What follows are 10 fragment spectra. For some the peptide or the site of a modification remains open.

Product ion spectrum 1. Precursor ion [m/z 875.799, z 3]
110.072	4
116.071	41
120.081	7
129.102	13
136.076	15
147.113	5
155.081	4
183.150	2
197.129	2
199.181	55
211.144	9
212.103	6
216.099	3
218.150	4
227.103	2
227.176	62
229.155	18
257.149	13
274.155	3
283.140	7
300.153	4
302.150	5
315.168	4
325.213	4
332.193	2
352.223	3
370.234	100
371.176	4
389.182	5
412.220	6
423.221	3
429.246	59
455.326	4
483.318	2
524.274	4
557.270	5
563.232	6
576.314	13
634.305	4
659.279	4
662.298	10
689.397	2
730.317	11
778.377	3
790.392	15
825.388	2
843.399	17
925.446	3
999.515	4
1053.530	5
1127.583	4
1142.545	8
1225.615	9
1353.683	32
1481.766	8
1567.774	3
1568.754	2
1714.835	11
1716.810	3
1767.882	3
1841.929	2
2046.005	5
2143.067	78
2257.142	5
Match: LIE[+14.0157]IPGFSC[+71.0371]VKPEGAFYLFPNAK (prob. 40%); anything else (prob. 60%)
Labelled peaks:
* 120.08 = imm. F
* 129.10 = y1-H2O+
* 136.08 = imm. Y
* 147.11 = y1+
* 155.08 = int. PG
* 183.15 = int. IP-CO
* 199.18 = a2+
* 211.14 = int. IP
* 212.10 = int. PN
* 218.15 = y2+
* 227.10 = int. PE
* 227.18 = b2+
* 229.16 = int. IE[+14.0157]-CO
* 257.15 = int. IE[+14.0157]
* 283.14 = int. PNA
* 302.15 = int. PGF
* 315.17 = y3-NH3+
* 332.19 = y3+
* 352.22 = b3-H2O+
* 370.23 = b3+
* 389.18 = int. PGFS
* 412.22 = y4-NH3+
* 429.25 = y4+
* 455.33 = a4+
* 483.32 = b4+
* 563.23 = int. PGFSC[+71.0371]
* 576.31 = y5+
* 662.30 = int. PGFSC[+71.0371]V
* 689.40 = y6+
* 1127.58 = y10+
* 1353.68 = y12+
* 1481.77 = y13+
* 1841.93 = y16+
* 2046.01 = y18+
* 2143.07 = y19+

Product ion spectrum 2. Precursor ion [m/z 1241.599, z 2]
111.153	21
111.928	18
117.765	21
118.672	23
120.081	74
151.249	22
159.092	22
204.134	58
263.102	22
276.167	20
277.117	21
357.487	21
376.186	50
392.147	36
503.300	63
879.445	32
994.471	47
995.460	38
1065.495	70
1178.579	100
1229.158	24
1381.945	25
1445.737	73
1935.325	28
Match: FLDFEAAENPAVIAN[Deamidated]NFDWIGK (prob. 85%); anything else (prob. 15%)
Theoretical neutral mass: 2481.1852 Da | Species: Bacillus subtilis | Order not shown by the fragments: F1-D3, F4-N9, P10-V12, N16-D18, W19-I20, G21-K22
Labelled peaks:
* 120.08 = imm. F
* 159.09 = imm. W
* 204.13 = y2+
* 263.10 = int. DF
* 277.12 = int. FE
* 376.19 = b3+
* 392.15 = int. DFE
* 503.30 = y4+
* 879.45 = y7+
* 994.47 = y8+
* 1065.50 = y9+
* 1178.58 = y10+
* 1445.74 = y13+

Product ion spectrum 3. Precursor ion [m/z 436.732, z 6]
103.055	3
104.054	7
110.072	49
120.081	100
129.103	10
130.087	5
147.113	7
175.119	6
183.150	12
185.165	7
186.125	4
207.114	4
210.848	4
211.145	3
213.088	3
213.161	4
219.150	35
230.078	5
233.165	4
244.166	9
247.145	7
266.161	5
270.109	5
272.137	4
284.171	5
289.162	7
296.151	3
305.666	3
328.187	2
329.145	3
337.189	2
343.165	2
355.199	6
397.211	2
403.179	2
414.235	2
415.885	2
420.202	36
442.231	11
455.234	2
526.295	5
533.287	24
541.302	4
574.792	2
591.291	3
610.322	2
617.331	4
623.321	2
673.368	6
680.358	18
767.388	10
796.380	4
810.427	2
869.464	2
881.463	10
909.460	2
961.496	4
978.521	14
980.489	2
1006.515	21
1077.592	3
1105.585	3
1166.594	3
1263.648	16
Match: FVPLGKNEMVHVPDGIAHFLEHK at M+1 (prob. 85%); anything else (prob. 15%)
Theoretical neutral mass: 2613.3526 Da | Species: Bacillus subtilis | Order not shown by the fragments: F1-V2, P3-V12, D14-I16
Labelled peaks:
* 104.05 = imm. M
* 110.07 = imm. H
* 120.08 = imm. F
* 129.10 = y1-H2O+
* 130.09 = y1-NH3+
* 147.11 = y1+
* 183.15 = int. PL-CO
* 186.13 = int. GK
* 207.11 = y3++
* 211.15 = int. PL
* 213.09 = int. PD
* 219.15 = a2+
* 247.15 = b2+
* 266.16 = y2-H2O+
* 270.11 = int. PDG
* 284.17 = y2+
* 328.19 = y5-H2O++
* 337.19 = y5++
* 526.30 = y4+
* 574.79 = y10-H2O++
* 591.29 = int. PDGIAH
* 623.32 = y11-H2O++
* 673.37 = y5+
* 810.43 = y6+
* 881.46 = y7+
* 1166.59 = y10+
* 1263.65 = y11+

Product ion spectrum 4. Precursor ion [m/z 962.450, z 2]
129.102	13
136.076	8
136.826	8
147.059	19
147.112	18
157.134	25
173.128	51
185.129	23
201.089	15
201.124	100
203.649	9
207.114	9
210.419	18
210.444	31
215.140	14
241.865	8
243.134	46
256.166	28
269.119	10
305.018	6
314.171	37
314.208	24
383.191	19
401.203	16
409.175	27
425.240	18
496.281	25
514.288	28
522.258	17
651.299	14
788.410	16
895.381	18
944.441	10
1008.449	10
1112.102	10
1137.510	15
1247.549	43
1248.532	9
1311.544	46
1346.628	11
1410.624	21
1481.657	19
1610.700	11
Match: SLIEAVC[+71.0371]ELDEELM[+15.9949]DK (prob. 90%)
Species: Bacillus subtilis
Labelled peaks:
* 129.10 = y1-H2O+
* 147.11 = y1+
* 173.13 = a2+
* 201.09 = int. EA
* 201.12 = b2+
* 215.14 = int. IE-CO
* 243.13 = int. IE
* 314.17 = int. IEA
* 314.21 = b3+
* 409.18 = y3+
* 425.24 = b4-H2O+
* 496.28 = b5-H2O+
* 514.29 = b5+
* 522.26 = y4+
* 651.30 = y5+
* 895.38 = y7+
* 1008.45 = y8+
* 1137.51 = y9+
* 1247.55 = y10-CH4SO+
* 1311.54 = y10+
* 1410.62 = y11+
* 1481.66 = y12+
* 1610.70 = y13+

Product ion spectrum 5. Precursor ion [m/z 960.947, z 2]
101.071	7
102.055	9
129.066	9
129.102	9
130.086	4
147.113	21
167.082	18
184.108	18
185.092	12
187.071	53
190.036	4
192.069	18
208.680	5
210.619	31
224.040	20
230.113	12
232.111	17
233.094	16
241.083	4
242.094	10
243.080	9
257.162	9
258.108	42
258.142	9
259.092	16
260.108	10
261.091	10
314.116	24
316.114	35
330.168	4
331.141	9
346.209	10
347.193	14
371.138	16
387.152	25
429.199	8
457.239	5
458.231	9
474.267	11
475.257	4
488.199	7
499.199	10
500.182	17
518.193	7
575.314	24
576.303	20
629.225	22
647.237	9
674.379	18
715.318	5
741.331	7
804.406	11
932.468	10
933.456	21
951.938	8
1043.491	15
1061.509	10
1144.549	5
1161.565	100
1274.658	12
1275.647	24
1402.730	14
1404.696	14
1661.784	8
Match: QMAGEEITQ[Deamidated]EEVTQAQK (prob. 65%); anything else (prob. 35%)
Labelled peaks:
* 101.07 = a1+
* 102.06 = imm. E
* 129.10 = y1-H2O+
* 130.09 = y1-NH3+
* 147.11 = y1+
* 232.11 = a2+
* 242.09 = b2-H2O+
* 243.08 = b2-NH3+
* 257.16 = y2-H2O+
* 258.11 = int. AGE
* 258.14 = y2-NH3+
* 260.11 = b2+
* 314.12 = b3-NH3+
* 316.11 = int. GEE
* 330.17 = int. EVT
* 331.14 = b3+
* 346.21 = y3+
* 371.14 = b4-NH3+
* 387.15 = int. AGEE
* 429.20 = int. GEEI
* 457.24 = y4-NH3+
* 458.23 = y8-NH3++
* 474.27 = y4+
* 499.20 = b5-H2O+
* 500.18 = b5-NH3+
* 575.31 = y5+
* 629.23 = b6-NH3+
* 674.38 = y6+
* 741.33 = b7-H2O+
* 932.47 = y8+
* 951.94 = precursor-H2O++
* 1043.49 = y9-H2O+
* 1061.51 = y9+
* 1144.55 = y10-H2O+
* 1275.65 = y11+
* 1404.70 = y12+
* 1661.78 = y15+

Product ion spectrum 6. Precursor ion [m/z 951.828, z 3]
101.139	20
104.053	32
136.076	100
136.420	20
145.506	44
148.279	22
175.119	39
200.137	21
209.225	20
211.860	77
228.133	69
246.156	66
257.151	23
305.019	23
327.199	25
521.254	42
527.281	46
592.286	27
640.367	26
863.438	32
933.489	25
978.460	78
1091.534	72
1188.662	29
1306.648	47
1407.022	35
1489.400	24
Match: INVAELLGSEIMIYSQIDNQDFIAR at M+1 (prob. 90%)
Theoretical neutral mass: 2851.4426 Da | Species: Bacillus subtilis | Order not shown by the fragments: I1-N2, A4-E5, L7-Y14, S15-Q16, N19-I23
Labelled peaks:
* 104.05 = imm. M
* 136.08 = imm. Y
* 175.12 = y1+
* 200.14 = a2+
* 228.13 = b2+
* 246.16 = y2+
* 327.20 = b3+
* 527.28 = b5+
* 640.37 = b6+
* 863.44 = y7+
* 978.46 = y8+
* 1091.53 = y9+
* 1306.65 = y11+

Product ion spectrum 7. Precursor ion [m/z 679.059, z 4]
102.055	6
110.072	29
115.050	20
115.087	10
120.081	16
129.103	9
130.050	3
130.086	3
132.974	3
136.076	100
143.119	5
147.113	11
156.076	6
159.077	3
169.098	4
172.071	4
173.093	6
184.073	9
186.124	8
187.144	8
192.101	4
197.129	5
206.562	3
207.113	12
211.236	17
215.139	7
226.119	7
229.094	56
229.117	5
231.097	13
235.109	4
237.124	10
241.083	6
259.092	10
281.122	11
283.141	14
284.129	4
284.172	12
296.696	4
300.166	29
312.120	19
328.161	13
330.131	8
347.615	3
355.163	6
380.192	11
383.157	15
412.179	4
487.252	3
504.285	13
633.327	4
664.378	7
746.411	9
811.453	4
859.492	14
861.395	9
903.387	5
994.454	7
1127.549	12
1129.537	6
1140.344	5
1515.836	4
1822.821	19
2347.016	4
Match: GGNVEEAAYTGDGEHVNSDFLN[Ammonia-loss]GLHK (prob. 35%); anything else (prob. 65%)
Labelled peaks:
* 102.06 = imm. E
* 110.07 = imm. H
* 115.05 = b2+
* 120.08 = imm. F
* 129.10 = y1-H2O+
* 130.09 = y1-NH3+
* 136.08 = imm. Y
* 147.11 = y1+
* 159.08 = int. TG
* 172.07 = int. GN
* 207.11 = int. AY-CO
* 229.09 = b3+
* 229.12 = int. VE
* 231.10 = int. EE-CO
* 235.11 = int. AY
* 241.08 = int. EE-H2O
* 259.09 = int. EE
* 284.17 = y2+
* 300.17 = a4+
* 312.12 = int. EEA-H2O
* 328.16 = b4+
* 330.13 = int. EEA
* 664.38 = y6+
* 811.45 = y7+
* 861.40 = y16++
* 1127.55 = y10+

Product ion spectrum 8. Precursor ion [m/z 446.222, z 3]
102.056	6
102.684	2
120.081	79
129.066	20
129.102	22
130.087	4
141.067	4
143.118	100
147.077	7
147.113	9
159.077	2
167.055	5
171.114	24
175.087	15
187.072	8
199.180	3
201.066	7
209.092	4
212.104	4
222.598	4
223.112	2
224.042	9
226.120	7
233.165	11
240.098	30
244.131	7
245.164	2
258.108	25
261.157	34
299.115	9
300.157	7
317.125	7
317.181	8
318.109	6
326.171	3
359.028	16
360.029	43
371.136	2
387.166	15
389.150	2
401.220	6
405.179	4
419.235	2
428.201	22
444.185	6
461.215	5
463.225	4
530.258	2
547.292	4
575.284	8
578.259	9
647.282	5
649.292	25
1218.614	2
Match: GIEQFLADW[Oxidation]NK (prob. 75%); anything else (prob. 25%)
Labelled peaks:
* 102.06 = imm. E
* 120.08 = imm. F
* 129.10 = y1-H2O+
* 130.09 = y1-NH3+
* 143.12 = a2+
* 147.11 = y1+
* 159.08 = int. AD-CO
* 171.11 = b2+
* 187.07 = int. AD
* 240.10 = int. EQ-H2O
* 244.13 = y2-NH3+
* 258.11 = int. EQ
* 261.16 = y2+
* 300.16 = b3+
* 317.13 = int. W[Oxidation]N
* 318.11 = int. DW[Oxidation]
* 387.17 = int. EQF-H2O
* 405.18 = int. EQF
* 547.29 = a5+
* 575.28 = b5+
* 578.26 = y4+
* 649.29 = y5+

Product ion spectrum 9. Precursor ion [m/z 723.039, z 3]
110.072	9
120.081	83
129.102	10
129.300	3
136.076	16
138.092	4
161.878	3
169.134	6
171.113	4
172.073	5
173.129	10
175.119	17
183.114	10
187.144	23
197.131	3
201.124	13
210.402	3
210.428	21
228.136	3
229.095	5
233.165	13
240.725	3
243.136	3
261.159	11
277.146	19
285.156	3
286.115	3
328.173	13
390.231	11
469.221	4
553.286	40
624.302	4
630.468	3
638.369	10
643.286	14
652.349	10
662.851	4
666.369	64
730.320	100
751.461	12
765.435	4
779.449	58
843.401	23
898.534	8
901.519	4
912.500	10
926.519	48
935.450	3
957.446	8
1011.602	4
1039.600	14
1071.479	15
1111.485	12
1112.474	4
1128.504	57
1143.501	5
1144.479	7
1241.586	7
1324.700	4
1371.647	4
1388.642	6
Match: none found

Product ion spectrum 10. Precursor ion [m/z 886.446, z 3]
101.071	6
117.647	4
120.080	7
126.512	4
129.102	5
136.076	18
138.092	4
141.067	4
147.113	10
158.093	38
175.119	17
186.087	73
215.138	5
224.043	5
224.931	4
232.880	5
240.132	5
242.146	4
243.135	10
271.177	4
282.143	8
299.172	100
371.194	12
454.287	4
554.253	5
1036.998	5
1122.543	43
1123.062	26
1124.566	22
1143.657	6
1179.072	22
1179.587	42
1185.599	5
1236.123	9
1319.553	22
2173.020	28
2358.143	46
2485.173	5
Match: ANLLIDELNDEDAAERLTAIEAEK at M+1 (prob. 60%); anything else (prob. 40%)
Labelled peaks:
* 129.10 = y1-H2O+
* 147.11 = y1+
* 158.09 = a2+
* 186.09 = b2+
* 215.14 = int. LT
* 243.14 = int. EL
* 271.18 = a3+
* 282.14 = b3-NH3+
* 299.17 = b3+
* 1179.59 = y21++
* 1236.12 = y22++

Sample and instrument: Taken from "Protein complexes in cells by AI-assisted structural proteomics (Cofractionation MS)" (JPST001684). organism=Bacillus subtilis subsp. subtilis str. 168. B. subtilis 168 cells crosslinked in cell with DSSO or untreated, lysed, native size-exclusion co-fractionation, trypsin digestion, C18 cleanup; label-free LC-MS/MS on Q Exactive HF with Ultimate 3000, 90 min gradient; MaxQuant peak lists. Digestion protease: trypsin.